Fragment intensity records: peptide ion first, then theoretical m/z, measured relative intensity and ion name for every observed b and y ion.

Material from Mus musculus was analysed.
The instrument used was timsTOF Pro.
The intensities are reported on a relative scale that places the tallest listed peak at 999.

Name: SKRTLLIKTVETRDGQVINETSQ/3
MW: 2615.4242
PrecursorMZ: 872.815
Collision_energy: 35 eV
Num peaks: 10
578.242 515 y5
586.367 768 b5
635.398 442 b11 2+
685.922 620 b12 2+
691.326 526 y6
763.972 473 b13 2+
914.026 725 b16 2+
918.453 473 y8
963.560 915 b17 2+
1020.102 999 b18 2+

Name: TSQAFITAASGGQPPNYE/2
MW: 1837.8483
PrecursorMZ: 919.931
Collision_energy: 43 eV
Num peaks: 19
311.124 211 y2
317.146 60 b3
388.183 128 b4
425.167 133 y3
522.219 266 y4
535.251 298 b5
619.272 999 y5
648.335 183 b6
747.331 229 y6
749.383 234 b7
820.420 247 b8
861.374 156 y8
891.457 206 b9
948.406 156 y9
978.489 339 b10
1019.443 215 y10
1035.510 252 b11
1090.480 371 y11
1092.532 165 b12

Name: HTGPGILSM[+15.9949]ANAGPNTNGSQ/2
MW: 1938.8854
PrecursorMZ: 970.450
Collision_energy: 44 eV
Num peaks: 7
405.173 782 y4
506.221 265 y5
676.378 120 b7
717.316 505 y7
774.338 999 y8
845.375 241 y9
910.445 674 b9

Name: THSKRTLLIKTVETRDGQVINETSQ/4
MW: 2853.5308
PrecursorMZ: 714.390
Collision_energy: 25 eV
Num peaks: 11
335.156 674 y3
464.199 363 y4
525.825 407 b9 2+
578.242 525 y5
589.872 340 b10 2+
691.326 444 y6
711.390 999 b6
804.975 621 b14 2+
937.558 311 b8
975.474 385 y9
1082.614 67 b19 2+

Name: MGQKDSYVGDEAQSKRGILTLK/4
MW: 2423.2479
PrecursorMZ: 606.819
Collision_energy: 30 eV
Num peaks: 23
317.128 114 b3
361.245 107 y3
445.223 45 b4
455.210 105 b8 2+
474.329 78 y4
483.721 149 b9 2+
541.235 76 b10 2+
560.250 62 b5
572.364 114 y10 2+
607.883 246 y11 2+
644.434 78 y6
647.282 134 b6
672.404 134 y12 2+
729.917 239 y13 2+
758.428 999 y14 2+
807.962 145 y15 2+
810.345 147 b7
909.413 120 b8
933.010 163 y17 2+
966.435 78 b9
1015.662 105 y9
1054.571 109 y19 2+
1081.462 37 b10

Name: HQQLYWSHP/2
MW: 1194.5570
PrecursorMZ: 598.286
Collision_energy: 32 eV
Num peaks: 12
340.162 214 y3
394.183 999 b3
507.267 239 b4
526.241 259 y4
670.331 244 b5
689.304 263 y5
802.388 224 y6
856.410 94 b6
930.447 204 y7
943.442 149 b7
1058.505 134 y8
1080.501 159 b8